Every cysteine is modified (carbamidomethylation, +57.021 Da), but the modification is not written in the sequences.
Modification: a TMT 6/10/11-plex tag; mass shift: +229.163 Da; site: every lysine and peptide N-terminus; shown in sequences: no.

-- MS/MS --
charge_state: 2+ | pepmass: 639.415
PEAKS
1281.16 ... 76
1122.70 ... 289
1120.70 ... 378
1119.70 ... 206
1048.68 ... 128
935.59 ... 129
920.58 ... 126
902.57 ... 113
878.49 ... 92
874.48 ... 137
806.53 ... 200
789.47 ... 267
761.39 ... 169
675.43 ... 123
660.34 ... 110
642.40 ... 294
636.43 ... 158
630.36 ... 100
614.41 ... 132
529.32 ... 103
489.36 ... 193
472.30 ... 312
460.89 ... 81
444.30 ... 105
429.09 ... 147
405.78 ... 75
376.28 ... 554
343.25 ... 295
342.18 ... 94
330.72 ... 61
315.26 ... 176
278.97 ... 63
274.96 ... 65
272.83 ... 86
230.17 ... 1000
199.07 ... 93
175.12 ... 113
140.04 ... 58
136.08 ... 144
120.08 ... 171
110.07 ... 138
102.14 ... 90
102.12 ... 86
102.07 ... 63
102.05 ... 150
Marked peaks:
376.28  y(1) +K
489.36  y(2) +L
636.43  y(3) +F
806.53  y(5) +GL
935.59  y(6) +E
343.25  b(1) +L
472.30  b(2) +E
529.32  b(3) +G
642.40  b(4) +L
789.47  b(5) +F
902.57  b(6) +L
315.26  a(1)
444.30  a(2)
614.41  a(4)
102.05  imm E
120.08  imm F
230.17  tag ion
Sequences that fit: {"LEGLFLK": "99%"}
Mods: only the fixed ones | Calculated mass: 1276.8161 Da | Bonds covered: 6 of 6 | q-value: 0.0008 | Measured neutral mass: 1276.815 Da | Stretches of unproven order: none

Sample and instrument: The biological source of the sample is Rattus norvegicus. Experimental condition: strain: INS-1E; material: cell lysate; medium: Krebs-Ringer bicarbonate HEPES buffer; multiplexed conditions: high glucose 16.7 mM and low glucose 2.5 mM at 5, 30 and 60 min. Protein cleavage by trypsin. Spectrometer: LTQ Orbitrap Elite.